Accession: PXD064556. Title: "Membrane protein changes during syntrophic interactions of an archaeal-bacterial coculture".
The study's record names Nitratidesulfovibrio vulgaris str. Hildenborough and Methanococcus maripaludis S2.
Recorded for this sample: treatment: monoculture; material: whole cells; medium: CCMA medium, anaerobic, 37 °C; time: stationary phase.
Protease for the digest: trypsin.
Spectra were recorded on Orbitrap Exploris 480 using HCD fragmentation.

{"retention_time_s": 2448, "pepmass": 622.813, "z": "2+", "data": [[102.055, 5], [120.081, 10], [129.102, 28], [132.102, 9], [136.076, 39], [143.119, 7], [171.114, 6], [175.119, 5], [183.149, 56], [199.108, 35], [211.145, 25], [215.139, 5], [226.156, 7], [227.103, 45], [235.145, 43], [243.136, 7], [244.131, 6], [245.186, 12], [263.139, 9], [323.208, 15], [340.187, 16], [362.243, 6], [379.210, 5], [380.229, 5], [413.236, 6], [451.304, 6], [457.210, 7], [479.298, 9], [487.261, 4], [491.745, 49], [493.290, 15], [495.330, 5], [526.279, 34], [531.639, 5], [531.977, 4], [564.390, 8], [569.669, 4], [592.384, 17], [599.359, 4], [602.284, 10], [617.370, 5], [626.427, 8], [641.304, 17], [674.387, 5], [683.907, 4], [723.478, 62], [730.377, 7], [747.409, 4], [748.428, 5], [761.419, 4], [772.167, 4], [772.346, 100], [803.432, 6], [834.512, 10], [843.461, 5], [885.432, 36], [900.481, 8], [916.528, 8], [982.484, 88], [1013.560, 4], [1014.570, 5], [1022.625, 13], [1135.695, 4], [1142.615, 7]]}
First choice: VYPIMDFGFR
Estimated probability: 99%
Could also be: n/a
Intensity explained: 52% | Species: Methanococcus maripaludis | Order not fixed by the main ion series: V1-Y2, G8-F9
Marked peaks: 120.081 immonium F, 136.076 immonium Y, 175.119 y1, 183.149 int PI-CO, 211.145 int PI, 235.145 a2, 263.139 b2, 379.210 y3, 457.210 int PIMD, 491.745 y8++, 526.279 y4, 641.304 y5, 772.346 y6, 885.432 y7, 982.484 y8